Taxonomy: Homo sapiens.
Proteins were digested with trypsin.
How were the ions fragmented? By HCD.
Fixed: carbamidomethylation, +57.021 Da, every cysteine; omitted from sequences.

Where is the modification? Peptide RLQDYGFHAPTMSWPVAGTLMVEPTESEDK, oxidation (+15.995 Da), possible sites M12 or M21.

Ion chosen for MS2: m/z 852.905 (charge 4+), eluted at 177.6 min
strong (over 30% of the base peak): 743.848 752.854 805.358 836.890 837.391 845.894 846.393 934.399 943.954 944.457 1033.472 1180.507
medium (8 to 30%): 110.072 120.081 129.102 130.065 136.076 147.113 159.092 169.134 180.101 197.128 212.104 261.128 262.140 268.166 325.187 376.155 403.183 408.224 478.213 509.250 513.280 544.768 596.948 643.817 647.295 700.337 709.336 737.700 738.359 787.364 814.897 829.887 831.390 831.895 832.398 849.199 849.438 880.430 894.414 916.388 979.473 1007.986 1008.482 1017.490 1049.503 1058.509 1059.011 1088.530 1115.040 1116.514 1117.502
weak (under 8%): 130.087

site: M21 | peptide: RLQDYGFHAPTMSWPVAGTLM(+15.99)VEPTESEDK. The fragment evidence, b(13) 2+ at 752.854, b(14) 2+ at 845.894 and y(10) at 1180.507, agrees with M21 but not with M12.

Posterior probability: 0.99
Peak identities: 110.07: imm. H, 120.08: imm. F, 129.10: y(1)-H2O, 130.09: y(1)-NH3, 136.08: imm. Y, 147.11: y(1), 159.09: imm. W, 169.13: PV-CO internal, 197.13: PV internal, 261.13: LM(+15.99) internal, 262.14: y(2), 268.17: PVA internal, 325.19: PVAG internal, 376.16: M(+15.99)VE internal, 403.18: y(7) 2+, 478.21: y(4), 509.25: b(8) 2+, 513.28: b(4), 544.77: b(9) 2+, 643.82: b(11) 2+, 647.30: y(11) 2+, 700.34: b(12)-H2O 2+, 709.34: b(12) 2+, 743.85: b(13)-H2O 2+, 752.85: b(13) 2+, 805.36: y(7), 836.89: b(14)-H2O 2+, 837.39: b(14)-H2O 2+ M+1, 845.89: b(14) 2+, 846.39: b(14) 2+ M+1, 880.43: b(7), 894.41: b(15) 2+, 916.39: y(8)-H2O, 934.40: y(8), 943.95: b(16) 2+, 944.46: b(16) 2+ M+1, 979.47: b(17) 2+, 1007.99: b(18) 2+, 1008.48: b(18) 2+ M+1, 1017.49: b(8), 1033.47: y(9), 1049.50: b(19)-H2O 2+, 1058.51: b(19) 2+, 1059.01: b(19) 2+ M+1, 1088.53: b(9), 1115.04: b(20) 2+, 1116.51: y(10)-CH4SO, 1180.51: y(10)